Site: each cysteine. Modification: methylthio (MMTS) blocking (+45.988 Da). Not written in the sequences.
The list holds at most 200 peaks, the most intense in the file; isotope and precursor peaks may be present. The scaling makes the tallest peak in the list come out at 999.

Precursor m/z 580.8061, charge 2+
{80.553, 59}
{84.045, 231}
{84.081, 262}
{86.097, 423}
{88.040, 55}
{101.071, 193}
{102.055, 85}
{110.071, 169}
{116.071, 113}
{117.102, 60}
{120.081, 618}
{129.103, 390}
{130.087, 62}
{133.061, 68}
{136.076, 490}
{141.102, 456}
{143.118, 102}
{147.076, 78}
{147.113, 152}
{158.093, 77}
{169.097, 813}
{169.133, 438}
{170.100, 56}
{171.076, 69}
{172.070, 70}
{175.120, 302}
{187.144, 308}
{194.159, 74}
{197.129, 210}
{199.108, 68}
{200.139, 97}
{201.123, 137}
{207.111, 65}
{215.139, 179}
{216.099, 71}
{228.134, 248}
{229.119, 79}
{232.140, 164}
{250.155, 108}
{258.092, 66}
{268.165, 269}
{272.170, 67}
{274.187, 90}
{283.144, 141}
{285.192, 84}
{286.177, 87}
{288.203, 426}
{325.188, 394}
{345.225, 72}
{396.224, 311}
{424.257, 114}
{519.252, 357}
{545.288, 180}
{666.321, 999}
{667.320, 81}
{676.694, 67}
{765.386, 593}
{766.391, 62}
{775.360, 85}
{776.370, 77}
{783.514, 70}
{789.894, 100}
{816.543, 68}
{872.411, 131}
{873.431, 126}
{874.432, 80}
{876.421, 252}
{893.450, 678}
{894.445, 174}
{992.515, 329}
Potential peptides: unknown
Observed mass: 1159.598 Da

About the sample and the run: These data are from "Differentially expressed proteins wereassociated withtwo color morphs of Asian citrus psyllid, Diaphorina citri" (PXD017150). Species of origin: Diaphorina citri. Digestion enzyme: trypsin. Tandem mass spectra were obtained on Q Exactive.